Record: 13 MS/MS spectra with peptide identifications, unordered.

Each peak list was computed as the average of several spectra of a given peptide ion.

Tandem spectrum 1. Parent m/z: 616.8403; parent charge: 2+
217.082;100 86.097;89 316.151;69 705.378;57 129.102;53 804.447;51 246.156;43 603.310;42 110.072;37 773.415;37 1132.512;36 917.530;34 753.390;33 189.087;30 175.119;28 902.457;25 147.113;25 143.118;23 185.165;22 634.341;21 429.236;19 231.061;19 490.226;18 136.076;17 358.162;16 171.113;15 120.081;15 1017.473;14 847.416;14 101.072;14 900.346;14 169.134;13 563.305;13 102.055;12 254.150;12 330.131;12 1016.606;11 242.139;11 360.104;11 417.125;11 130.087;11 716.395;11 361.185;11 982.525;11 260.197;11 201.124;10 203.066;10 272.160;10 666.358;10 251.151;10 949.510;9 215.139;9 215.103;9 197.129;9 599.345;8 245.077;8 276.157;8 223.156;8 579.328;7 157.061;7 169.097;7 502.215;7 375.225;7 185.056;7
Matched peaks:
mz,ion
147.113,y1 +K
276.157,y2 +E
375.225,y3 +V
563.305,y5 +ST
634.341,y6 +A
705.378,y7 +A
804.447,y8 +V
917.530,y9 +L
1016.606,y10 +V
217.082,b2 +SE
316.151,b3 +V
429.236,b4 +L
599.345,b6 +VA
129.102,y1-H2O
130.087,y1-NH3
189.087,a2
143.118,internal VA-CO
171.113,internal VA
201.124,internal TV
86.097,immonium L/I
102.055,immonium E
Call: SEVLVAASTVEK
Confidence: confident, 99%

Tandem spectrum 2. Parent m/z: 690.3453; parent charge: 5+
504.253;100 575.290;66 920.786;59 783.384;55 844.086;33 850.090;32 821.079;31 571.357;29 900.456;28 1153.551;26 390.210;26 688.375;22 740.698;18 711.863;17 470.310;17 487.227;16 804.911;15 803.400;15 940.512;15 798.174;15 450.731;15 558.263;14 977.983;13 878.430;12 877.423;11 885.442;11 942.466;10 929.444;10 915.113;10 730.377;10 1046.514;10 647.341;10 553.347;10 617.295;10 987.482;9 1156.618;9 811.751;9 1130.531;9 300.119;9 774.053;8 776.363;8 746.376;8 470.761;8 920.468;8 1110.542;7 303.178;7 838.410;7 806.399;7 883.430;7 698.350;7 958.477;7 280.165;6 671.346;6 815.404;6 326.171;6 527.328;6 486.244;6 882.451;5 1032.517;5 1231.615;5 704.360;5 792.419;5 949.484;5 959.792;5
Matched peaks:
mz,ion
303.178,y2 +QR
390.210,y3 +S
504.253,y4 +N
575.290,y5 +A
688.375,y6 +L
803.400,y7 +D
900.456,y8 +P
450.731,y8 2+
987.482,y9 +S
920.468,y16 2+
959.792,y25 3+
470.310,b4
571.357,b5 +T
1156.618,b11
647.341,b12 2+ +H
711.863,b13 2+ +E
878.430,b15 2+ +WF
942.466,b16 2+ +Q
977.983,b17 2+ +A
1046.514,b18 2+ +H
1110.542,b19 2+ +Q
740.698,b19 3+
783.384,b20 3+ +Q
821.079,b21 3+ +I
850.090,b22 3+ +S
920.786,b24 3+ +PD
958.477,b25 3+ +L
486.244,y4-H2O
487.227,y4-NH3
558.263,y5-NH3
671.346,y6-NH3
883.430,y8-NH3
838.410,y15-NH3 2+
553.347,b5-H2O
300.119,internal SPD
326.171,internal PDL
Call: RLSLTPMGTQAHEWFQAHQQISPDLANSQR
Confidence: confident, 99%

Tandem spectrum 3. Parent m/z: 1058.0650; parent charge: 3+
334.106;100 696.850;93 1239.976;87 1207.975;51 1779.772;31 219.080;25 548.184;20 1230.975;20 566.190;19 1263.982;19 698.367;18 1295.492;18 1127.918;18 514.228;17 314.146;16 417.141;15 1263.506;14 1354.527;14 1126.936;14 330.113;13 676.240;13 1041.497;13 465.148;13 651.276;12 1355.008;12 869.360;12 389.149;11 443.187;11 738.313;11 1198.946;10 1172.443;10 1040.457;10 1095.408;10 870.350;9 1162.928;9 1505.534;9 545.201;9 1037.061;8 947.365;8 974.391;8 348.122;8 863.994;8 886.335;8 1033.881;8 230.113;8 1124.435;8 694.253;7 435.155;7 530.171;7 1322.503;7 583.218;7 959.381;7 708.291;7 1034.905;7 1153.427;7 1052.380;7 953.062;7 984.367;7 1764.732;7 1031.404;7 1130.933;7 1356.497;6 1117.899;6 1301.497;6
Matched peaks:
mz,ion
314.146,y3 +SAH
443.187,y4 +E
514.228,y5 +A
651.276,y6 +H
738.313,y7 +S
869.360,y8 +M
984.367,y9 +D
1172.443,y11 +GM
1301.497,y12 +E
1505.534,y14 +GM[Oxidation]
886.335,y16 2+ +HE
1033.881,y19 2+ +HSA
1126.936,y21 2+ +GE
1239.976,y23 2+ +PE
1354.527,y25 2+ +TQ
219.080,b2 +SM
334.106,b3 +D
465.148,b4 +M
566.190,b5 +T
694.253,b6 +Q
1117.899,y21-H2O 2+
1207.975,y23-CH4SO 2+
1230.975,y23-H2O 2+
1295.492,y24-NH3 2+
548.184,b5-H2O
676.240,b6-H2O
959.381,b9-H2O
1356.497,b25-H2O 2+
1052.380,p-NH3 3+
230.113,internal TQ
330.113,internal DMT-H2O
348.122,internal DMT
870.350,y8 13C
1355.008,y25 2+ 13C
Call: SMDMTQPEGEHSAHEGM[Oxidation]EGMDMSHAESAH
Confidence: confident, 98%

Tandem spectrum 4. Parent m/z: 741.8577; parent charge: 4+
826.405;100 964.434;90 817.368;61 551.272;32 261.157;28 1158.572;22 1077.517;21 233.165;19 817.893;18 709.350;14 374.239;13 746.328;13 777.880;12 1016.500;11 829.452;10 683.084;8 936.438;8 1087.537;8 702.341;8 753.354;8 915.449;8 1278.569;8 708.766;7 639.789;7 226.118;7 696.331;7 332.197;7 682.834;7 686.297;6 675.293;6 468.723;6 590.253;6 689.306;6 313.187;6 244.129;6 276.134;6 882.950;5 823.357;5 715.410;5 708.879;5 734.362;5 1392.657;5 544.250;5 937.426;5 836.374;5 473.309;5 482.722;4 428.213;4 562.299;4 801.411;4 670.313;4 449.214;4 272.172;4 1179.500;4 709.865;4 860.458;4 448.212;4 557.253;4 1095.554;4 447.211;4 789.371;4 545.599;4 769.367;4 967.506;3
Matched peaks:
mz,ion
261.157,y2 +NK
374.239,y3 +L
473.309,y4 +V
715.410,y6 +NQ
829.452,y7 +N
1095.554,y9 +EH
670.313,y11 2+ +DE
447.211,y11 3+
734.362,y12 2+ +K
777.880,y13 2+ +S
826.405,y14 2+ +P
551.272,y14 3+
882.950,y15 2+ +I
244.129,y2-NH3
769.367,y13-NH3 2+
817.893,y14-NH3 2+
1392.657,b14-H2O
276.134,internal GAF
313.187,internal PSK
332.197,internal AFI
428.213,internal PSKD
557.253,internal PSKDE
686.297,internal PSKDEE
Call: RGAFAM[Oxidation]GGM[Oxidation]AAFIPSKDEEHNNQVLNK
Confidence: probable, 90%

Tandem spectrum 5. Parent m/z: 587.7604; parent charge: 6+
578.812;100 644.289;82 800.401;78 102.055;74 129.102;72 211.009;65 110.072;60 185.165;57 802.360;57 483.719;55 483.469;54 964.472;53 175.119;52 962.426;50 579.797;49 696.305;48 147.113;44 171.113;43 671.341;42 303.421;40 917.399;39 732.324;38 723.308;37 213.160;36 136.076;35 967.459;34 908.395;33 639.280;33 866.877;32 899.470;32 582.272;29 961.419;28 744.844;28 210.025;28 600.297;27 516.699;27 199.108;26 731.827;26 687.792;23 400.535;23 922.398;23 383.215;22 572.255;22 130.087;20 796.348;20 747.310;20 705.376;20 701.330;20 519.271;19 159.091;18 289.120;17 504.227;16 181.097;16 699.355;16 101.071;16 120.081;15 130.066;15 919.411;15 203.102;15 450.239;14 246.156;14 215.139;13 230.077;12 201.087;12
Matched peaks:
mz,ion
175.119,y1 +R
246.156,y2 +A
383.215,y3 +H
699.355,y6 +TSQ
800.401,y7 +T
899.470,y8 +V
450.239,y8 2+
600.297,y10 2+ +YH
400.535,y10 3+
701.330,y12 2+ +SD
744.844,y13 2+ +S
802.360,y14 2+ +D
866.877,y15 2+ +E
917.399,y16 2+ +T
644.289,y17 3+ +P
504.227,b4
747.310,b6 +EN
639.280,b10 2+
696.305,b11 2+ +N
731.827,b12 2+ +A
796.348,b13 2+ +E
908.395,y16-H2O 2+
687.792,b11-NH3 2+
723.308,b12-NH3 2+
171.113,internal PT-CO
181.097,internal PT-H2O
199.108,internal PT
201.087,internal AE
203.102,internal TT
230.077,internal DN
101.071,immonium Q
102.055,immonium E
110.072,immonium H
136.076,immonium Y
159.091,immonium W
732.324,b12 2+ 13C
Call: RM[Oxidation]AEENKWTDNAEPTEDSSDYHVTTSQHAR
Confidence: confident, 99%

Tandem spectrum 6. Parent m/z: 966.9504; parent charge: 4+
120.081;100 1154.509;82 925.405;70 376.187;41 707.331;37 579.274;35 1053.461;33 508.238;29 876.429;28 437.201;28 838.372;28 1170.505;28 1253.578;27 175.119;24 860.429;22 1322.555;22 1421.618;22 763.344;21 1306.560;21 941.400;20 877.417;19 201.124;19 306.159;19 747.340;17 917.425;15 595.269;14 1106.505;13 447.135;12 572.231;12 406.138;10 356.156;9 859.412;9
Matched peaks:
mz,ion
175.119,y1 +R
306.159,y2 +M
437.201,y3 +M
508.238,y4 +A
579.274,y5 +A
707.331,y6 +Q
838.372,y7 +M
925.405,y8 +S
1053.461,y9 +Q
1154.509,y10 +T
1253.578,y11 +V
406.138,b4
763.344,b7 +PFL
876.429,b8 +L
1322.555,b12
1421.618,b13 +V
201.124,internal VT
376.187,internal FID
447.135,internal DSED
120.081,immonium F
Call: SGM[Oxidation]NPFLLDSEDVFIDLLTDSGTGAVTQSMQAAMMR
Confidence: probable, 90%

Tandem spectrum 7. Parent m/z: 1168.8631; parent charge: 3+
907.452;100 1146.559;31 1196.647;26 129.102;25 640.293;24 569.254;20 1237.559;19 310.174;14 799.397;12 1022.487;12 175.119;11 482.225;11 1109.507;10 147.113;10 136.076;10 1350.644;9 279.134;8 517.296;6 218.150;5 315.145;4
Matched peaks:
mz,ion
147.113,y1 +K
310.174,y2 +Y
482.225,y4 +GD
569.254,y5 +S
640.293,y6 +A
907.452,y9 +PGL
1022.487,y10 +D
1109.507,y11 +S
1237.559,y13 +GA
1350.644,y14 +L
129.102,y1-H2O
315.145,internal WQ
136.076,immonium Y
Call: SQGN[Deamidated]M[Oxidation]AVTYKPLSDSDWQELGASDPGLASGDYK
Confidence: probable, 90%

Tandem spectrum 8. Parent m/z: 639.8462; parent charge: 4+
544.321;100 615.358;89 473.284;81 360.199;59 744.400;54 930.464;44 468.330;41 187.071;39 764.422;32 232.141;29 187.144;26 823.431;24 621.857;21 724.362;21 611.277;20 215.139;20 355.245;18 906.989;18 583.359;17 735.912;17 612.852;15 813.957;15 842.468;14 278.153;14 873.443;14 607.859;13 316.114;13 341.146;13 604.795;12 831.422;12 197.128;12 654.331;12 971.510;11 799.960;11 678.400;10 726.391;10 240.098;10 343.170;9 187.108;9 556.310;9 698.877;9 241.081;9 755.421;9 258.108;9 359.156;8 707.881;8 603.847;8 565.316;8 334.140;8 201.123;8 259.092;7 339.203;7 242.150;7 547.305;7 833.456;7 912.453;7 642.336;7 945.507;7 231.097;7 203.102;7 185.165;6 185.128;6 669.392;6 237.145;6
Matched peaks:
mz,ion
232.141,y2 +GR
360.199,y3 +Q
473.284,y4 +I
237.145,y4 2+
544.321,y5 +A
615.358,y6 +A
744.400,y7 +E
873.443,y8 +E
930.464,y9 +G
355.245,b3 +RVV
468.330,b4 +I
583.359,b5 +N[Deamidated]
565.316,b10 2+
621.857,b11 2+ +I
678.400,b12 2+ +I
735.912,b13 2+ +D
764.422,b14 2+ +G
813.957,b15 2+ +V
842.468,b16 2+ +G
906.989,b17 2+ +E
971.510,b18 2+ +E
343.170,y3-NH3
726.391,y7-H2O
912.453,y9-H2O
556.310,b10-H2O 2+
612.852,b11-H2O 2+
669.392,b12-H2O 2+
755.421,b14-H2O 2+
833.456,b16-H2O 2+
185.128,internal AI
187.071,internal GE
187.144,internal TI-CO
197.128,internal TI-H2O
203.102,internal TT
215.139,internal TI
231.097,internal EE-CO
241.081,internal EE-H2O
242.150,internal IQ
259.092,internal EE
316.114,internal GEE
359.156,internal N[Deamidated]KD
Call: RVVIN[Deamidated]KDTTTIIDGVGEEAAIQGR
Confidence: confident, 99%

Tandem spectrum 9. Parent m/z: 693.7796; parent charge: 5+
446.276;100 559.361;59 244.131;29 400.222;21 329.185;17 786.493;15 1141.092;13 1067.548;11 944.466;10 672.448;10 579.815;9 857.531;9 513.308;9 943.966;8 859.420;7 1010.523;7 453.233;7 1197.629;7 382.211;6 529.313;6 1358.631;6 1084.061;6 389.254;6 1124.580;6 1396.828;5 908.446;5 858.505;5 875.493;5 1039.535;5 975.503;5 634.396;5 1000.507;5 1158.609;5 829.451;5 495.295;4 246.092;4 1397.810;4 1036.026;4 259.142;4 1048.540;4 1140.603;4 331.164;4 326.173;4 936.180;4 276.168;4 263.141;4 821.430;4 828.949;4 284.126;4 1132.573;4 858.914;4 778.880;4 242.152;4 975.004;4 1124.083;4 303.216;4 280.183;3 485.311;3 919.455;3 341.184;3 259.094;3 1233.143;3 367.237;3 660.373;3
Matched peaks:
mz,ion
276.168,y2 +TR
389.254,y3 +L
446.276,y4 +G
559.361,y5 +I
280.183,y5 2+
672.448,y6 +L
786.493,y7 +N
857.531,y8 +A
1396.828,y13
329.185,b3 +SLQ
400.222,b4 +A
513.308,b5 +L
660.373,b6 +F
1197.629,b22 2+
259.142,y2-NH3
382.211,b4-H2O
495.295,b5-H2O
1124.580,b21-NH3 2+
485.311,a5
242.152,internal LQ
326.173,internal PVE
1397.810,y13 13C
Call: SLQALFGGTFDPVHYGHLKPVETLANLIGLTR
Confidence: probable, 90%

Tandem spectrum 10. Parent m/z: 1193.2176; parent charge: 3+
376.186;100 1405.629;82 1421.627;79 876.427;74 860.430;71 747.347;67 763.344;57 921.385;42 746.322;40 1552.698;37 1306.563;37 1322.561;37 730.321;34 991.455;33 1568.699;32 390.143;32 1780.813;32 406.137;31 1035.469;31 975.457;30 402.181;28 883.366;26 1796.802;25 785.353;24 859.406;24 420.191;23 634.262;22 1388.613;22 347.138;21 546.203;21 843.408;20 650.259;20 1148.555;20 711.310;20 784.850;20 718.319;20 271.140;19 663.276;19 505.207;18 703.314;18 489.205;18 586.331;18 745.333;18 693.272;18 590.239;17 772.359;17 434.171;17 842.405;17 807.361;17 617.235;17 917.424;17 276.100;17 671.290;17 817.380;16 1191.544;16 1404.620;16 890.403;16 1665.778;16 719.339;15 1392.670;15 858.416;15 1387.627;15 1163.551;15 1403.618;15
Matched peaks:
mz,ion
420.191,y4
883.366,y8
276.100,b3 +SGM
390.143,b4 +N
634.262,b6 +PF
747.347,b7 +L
860.430,b8 +L
975.457,b9 +D
1191.544,b11 +SE
1306.563,b12 +D
1405.629,b13 +V
1552.698,b14 +F
1665.778,b15 +I
1780.813,b16 +D
402.181,y4-H2O
718.319,y7-CH4SO
1035.469,y10-H2O
617.235,b6-NH3
730.321,b7-NH3
843.408,b8-NH3
1387.627,b13-H2O
1388.613,b13-NH3
1163.551,a11
271.140,internal QAA
347.138,internal M[Oxidation]QA
376.186,internal FID
434.171,internal SM[Oxidation]QA
586.331,internal PFLLD
Call: SGMNPFLLDSEDVFIDLLTDSGTGAVTQSM[Oxidation]QAAM
Confidence: probable, 85%
Competing matches: SGM[Oxidation]NPFLLDSEDVFIDLLTDSGTGAVTQSMQAAM (unlikely, 5%)

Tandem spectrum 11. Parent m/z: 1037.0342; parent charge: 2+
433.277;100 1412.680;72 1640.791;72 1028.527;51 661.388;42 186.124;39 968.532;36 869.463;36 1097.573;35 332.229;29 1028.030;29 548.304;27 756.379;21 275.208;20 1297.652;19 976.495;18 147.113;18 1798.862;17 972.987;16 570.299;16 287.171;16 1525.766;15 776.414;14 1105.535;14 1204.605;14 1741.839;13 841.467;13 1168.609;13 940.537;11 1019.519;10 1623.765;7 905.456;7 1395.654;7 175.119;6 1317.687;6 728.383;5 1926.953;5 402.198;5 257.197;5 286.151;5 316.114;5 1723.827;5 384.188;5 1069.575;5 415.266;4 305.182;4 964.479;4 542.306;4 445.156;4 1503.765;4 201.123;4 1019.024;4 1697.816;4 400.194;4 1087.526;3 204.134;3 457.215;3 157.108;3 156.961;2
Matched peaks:
mz,ion
147.113,y1 +K
275.208,y2 +K
332.229,y3 +G
433.277,y4 +T
548.304,y5 +D
661.388,y6 +I
776.414,y7 +D
905.456,y8 +E
976.495,y9 +A
1105.535,y10 +E
1204.605,y11 +V
1317.687,y12 +I
1503.765,y13 +W
286.151,b2 +RE
400.194,b3 +N
457.215,b4 +G
570.299,b5 +L
756.379,b6 +W
869.463,b7 +I
968.532,b8 +V
1097.573,b9 +E
1168.609,b10 +A
1297.652,b11 +E
1412.680,b12 +D
1525.766,b13 +I
1640.791,b14 +D
1741.839,b15 +T
1798.862,b16 +G
1926.953,b17 +K
257.197,y2-H2O
415.266,y4-H2O
1087.526,y10-H2O
1395.654,b12-NH3
1623.765,b14-NH3
1723.827,b15-H2O
542.306,a5
728.383,a6
841.467,a7
940.537,a8
1069.575,a9
1028.030,p-H2O 2+
1028.527,p-NH3 2+
186.124,internal GK
287.171,internal TGK
316.114,internal AED
402.198,internal DTGK
445.156,internal EAED
Call: RENGLWIVEAEDIDTGKK
Confidence: confident, 99%

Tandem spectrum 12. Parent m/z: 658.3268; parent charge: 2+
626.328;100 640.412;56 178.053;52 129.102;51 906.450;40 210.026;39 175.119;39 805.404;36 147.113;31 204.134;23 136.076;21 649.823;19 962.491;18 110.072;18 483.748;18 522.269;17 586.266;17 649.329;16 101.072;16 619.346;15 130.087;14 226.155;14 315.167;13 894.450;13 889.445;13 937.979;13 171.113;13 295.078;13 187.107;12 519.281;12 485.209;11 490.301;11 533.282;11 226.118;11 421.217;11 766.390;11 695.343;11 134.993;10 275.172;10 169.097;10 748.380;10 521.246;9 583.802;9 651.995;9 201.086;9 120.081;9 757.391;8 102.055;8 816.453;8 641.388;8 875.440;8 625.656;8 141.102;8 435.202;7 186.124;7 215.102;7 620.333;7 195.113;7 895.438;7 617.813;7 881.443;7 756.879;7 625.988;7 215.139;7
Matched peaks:
mz,ion
147.113,y1 +K
204.134,y2 +G
275.172,y3 +A
881.443,y8
435.202,b3 +RYD
695.343,b5 +FL
766.390,b6 +A
894.450,b7 +Q
521.246,b8 2+ +M[Oxidation]
129.102,y1-H2O
130.087,y1-NH3
186.124,y2-H2O
187.107,y2-NH3
748.380,b6-H2O
626.328,p-CH4SO 2+
649.329,p-H2O 2+
649.823,p-NH3 2+
101.072,immonium Q
120.081,immonium F
136.076,immonium Y
Call: RYDFLAQM[Oxidation]AGK
Confidence: confident, 99%

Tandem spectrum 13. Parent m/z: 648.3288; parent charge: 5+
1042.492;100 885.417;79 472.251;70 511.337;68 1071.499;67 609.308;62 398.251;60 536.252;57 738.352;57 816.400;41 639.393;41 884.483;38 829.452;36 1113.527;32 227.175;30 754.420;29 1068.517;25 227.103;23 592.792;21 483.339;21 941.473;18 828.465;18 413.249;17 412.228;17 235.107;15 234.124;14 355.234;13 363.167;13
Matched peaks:
mz,ion
412.228,y3 +HQK
816.400,y7
1042.492,y9 +PE
1113.527,y10 +A
738.352,y13 2+ +SFQ
398.251,b4
511.337,b5 +I
639.393,b6 +Q
754.420,b7 +N[Deamidated]
483.339,a5
227.103,internal PE
235.107,internal SF
355.234,internal VAAI
363.167,internal SFQ
Call: RVAAIQN[Deamidated]GKPIFYMTASFQAPEAGFEHQK
Confidence: probable, 90%

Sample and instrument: Sample source (organism): Escherichia coli. The fragments were produced by HCD.